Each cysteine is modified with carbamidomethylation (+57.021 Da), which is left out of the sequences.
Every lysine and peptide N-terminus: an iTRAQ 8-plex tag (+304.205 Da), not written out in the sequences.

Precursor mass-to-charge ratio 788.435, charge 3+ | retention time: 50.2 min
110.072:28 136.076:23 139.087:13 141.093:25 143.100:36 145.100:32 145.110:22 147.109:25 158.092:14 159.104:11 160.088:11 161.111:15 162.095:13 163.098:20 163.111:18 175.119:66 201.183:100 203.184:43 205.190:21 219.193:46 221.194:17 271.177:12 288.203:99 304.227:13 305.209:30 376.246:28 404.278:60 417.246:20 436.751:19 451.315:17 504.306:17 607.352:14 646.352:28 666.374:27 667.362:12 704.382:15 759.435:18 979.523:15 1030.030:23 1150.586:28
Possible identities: {"VFDKDGNGYISAAELR": "99%"}
Chemical formula: C91[13C]14H167N27[15N]2O32
Intensity explained: 41%
Bond coverage: 9 of 15
Protein match: Calmodulin-1 (CALM1, P0DP23)
Residues: 92-107
Neutral mass: 2362.283 Da
Residues whose order the peaks leave open: F2-D3, K4-D5, G6-N7, G8-Y9, S11-A13
Fragment annotation:
110.072 28 unknown
136.076 23 immonium Y
139.087 13 unknown
141.093 25 unknown
143.100 36 unknown
145.100 32 unknown
145.110 22 unknown
147.109 25 unknown
158.092 14 y1-NH3+
159.104 11 unknown
160.088 11 unknown
161.111 15 unknown
162.095 13 unknown
163.098 20 unknown
163.111 18 unknown
175.119 66 y1+
201.183 100 unknown
203.184 43 unknown
205.190 21 unknown
219.193 46 unknown
221.194 17 unknown
271.177 12 y2-NH3+
288.203 99 y2+
304.227 13 unknown
305.209 30 unknown
376.246 28 unknown
404.278 60 b1+
417.246 20 y3+
436.751 19 unknown
451.315 17 unknown
504.306 17 unknown
607.352 14 b5++
646.352 28 y6+
666.374 27 b3+
667.362 12 unknown
704.382 15 unknown
759.435 18 y7+
979.523 15 y9+
1030.030 23 b14-NH3++
1150.586 28 y11+

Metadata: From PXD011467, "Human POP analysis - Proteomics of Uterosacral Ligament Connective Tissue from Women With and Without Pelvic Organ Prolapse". Sample origin: Homo sapiens. Digestion of the proteins employed trypsin. The instrument used was Q Exactive.